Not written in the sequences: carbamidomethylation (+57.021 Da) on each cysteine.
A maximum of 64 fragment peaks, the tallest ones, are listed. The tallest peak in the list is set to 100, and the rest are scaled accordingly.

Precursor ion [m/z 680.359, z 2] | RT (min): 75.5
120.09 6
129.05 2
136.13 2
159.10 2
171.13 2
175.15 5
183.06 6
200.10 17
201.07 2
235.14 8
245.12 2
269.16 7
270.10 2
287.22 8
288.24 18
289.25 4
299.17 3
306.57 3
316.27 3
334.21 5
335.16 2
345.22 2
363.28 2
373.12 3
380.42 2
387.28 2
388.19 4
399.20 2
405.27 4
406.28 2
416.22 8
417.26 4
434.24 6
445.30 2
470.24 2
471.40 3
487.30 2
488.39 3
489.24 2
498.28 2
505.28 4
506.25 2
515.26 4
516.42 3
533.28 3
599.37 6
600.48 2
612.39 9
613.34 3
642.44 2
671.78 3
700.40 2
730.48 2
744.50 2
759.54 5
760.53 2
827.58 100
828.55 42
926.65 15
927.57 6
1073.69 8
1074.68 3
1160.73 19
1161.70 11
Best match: AQSFVPMPVDLR
Probability: 0.99
Elemental formula: C61H98N16O17S
Calculated mass: 1358.7017 Da
Share of listed intensity explained: 75%
Bonds covered: 8 of 11
Species: Toxoplasma gondii
Measured neutral mass: 1358.703 Da
Stretches of unproven order: A1-Q2, P8-D10
Identified fragments: 120.09: imm. F, 175.15: y1, 183.06: b2-NH3, 200.10: b2, 269.16: b3-H2O, 287.22: b3, 288.24: y2, 416.22: b4-H2O, 434.24: b4, 505.28: a5, 515.26: b5-H2O, 533.28: b5, 599.37: y5, 600.48: y5 isotope, 612.39: b6-H2O, 730.48: y6, 744.50: b7-NH3, 827.58: y7, 828.55: y7 isotope, 926.65: y8, 927.57: y8 isotope, 1073.69: y9, 1074.68: y9 isotope, 1160.73: y10, 1161.70: y10 isotope

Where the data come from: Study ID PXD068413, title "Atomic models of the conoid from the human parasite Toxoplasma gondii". The sample comes from Toxoplasma gondii. Proteins were proteolysed with trypsin. The instrument was Orbitrap Eclipse. Low-resolution MS/MS; allow 0.5 m/z on fragment masses.